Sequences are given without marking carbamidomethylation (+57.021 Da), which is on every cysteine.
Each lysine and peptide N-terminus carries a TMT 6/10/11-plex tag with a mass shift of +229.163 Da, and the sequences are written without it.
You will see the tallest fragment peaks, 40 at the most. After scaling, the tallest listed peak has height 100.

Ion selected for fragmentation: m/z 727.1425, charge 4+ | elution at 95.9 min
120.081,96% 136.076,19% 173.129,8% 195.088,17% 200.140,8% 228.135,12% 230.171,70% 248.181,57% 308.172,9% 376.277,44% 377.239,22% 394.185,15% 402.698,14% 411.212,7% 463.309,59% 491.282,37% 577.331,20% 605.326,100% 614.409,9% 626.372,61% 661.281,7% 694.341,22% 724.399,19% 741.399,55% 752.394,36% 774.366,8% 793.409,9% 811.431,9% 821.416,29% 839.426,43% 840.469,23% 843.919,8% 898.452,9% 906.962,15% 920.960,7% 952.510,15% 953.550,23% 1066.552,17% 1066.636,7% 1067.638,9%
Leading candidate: FNNFSLNLNTNHGHILVDYSK
How sure: 99%
Lower-ranked matches: none close
Modified residues: only the fixed ones; Share of listed intensity explained: 81%; Cleavages seen: 14 of 20; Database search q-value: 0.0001; Order not shown by the fragments: L8-H14
Peak identities:
120.081 F immonium
136.076 Y immonium
195.088 int(HG)
200.140 int(LN-CO)
228.135 int(LN)
230.171 tag ion
308.172 int(GHI)
376.277 y1+
377.239 b1+
463.309 y2+
491.282 b2+
577.331 a3+
605.326 b3+
626.372 y3+
724.399 a4+
741.399 y4+
752.394 b4+
811.431 a5+
821.416 b5-H2O+
839.426 b5+
840.469 y5+
952.510 b6+
953.550 y6+
1066.552 b7+
1066.636 y7+
1067.638 y7+ iso1

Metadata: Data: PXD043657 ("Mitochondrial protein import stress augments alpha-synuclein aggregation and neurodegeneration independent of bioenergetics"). The sample was sourced from Mus musculus. Experimental condition: material: spinal cord, Triton X-100 insoluble fraction; extract: 0.5% Triton X-100 insoluble fraction. Protein cleavage by trypsin. These spectra were measured on Orbitrap Fusion Lumos.